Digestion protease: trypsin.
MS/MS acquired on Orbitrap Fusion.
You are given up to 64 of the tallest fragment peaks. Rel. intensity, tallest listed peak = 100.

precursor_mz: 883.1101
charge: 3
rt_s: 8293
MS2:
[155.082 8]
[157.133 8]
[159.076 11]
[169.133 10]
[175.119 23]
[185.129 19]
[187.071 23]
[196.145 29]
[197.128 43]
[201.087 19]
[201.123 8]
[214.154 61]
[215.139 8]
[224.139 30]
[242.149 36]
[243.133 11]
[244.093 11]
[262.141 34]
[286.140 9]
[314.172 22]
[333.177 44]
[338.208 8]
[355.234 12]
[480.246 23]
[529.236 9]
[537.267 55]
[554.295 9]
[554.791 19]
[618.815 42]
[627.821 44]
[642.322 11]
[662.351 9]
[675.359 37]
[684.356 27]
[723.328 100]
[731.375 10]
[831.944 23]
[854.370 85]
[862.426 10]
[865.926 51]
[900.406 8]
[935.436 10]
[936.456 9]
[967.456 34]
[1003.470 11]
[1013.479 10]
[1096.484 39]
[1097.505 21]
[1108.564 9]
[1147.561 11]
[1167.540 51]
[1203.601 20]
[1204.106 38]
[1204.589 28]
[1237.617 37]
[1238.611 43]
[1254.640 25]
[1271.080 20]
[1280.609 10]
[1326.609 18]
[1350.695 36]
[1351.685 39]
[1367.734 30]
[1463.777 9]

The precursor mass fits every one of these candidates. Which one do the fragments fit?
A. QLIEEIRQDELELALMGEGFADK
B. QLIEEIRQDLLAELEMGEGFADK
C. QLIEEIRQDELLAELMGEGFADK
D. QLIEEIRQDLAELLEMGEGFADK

C.

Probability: 0.99
Fragment matches:
int(LA-CO)	157.133
int(GE-CO)	159.076
int(LA)	185.129
int(GE)	187.071
int(AE)	201.087
a2	214.154
int(IE-CO)	215.139
b2-H2O	224.139
b2	242.149
int(IE)	243.133
int(QD)	244.093
y2	262.141
int(LAE)	314.172
y3	333.177
b3-NH3	338.208
b3	355.234
y4	480.246
int(RQDE)	529.236
y5	537.267
b9-H2O^2	554.295
b9-NH3^2	554.791
b10-H2O^2	618.815
b10^2	627.821
b11-H2O^2	675.359
b11^2	684.356
y7	723.328
b14-H2O^2	831.944
y8	854.370
y9	967.456
y10	1096.484
b9-NH3	1108.564
y11	1167.540
y21^2	1203.601
y21^2 iso1	1204.106
b10-NH3	1237.617
b10-NH3 iso1	1238.611
b10	1254.640
y12	1280.609
b11-NH3	1350.695
b11	1367.734
b12-NH3	1463.777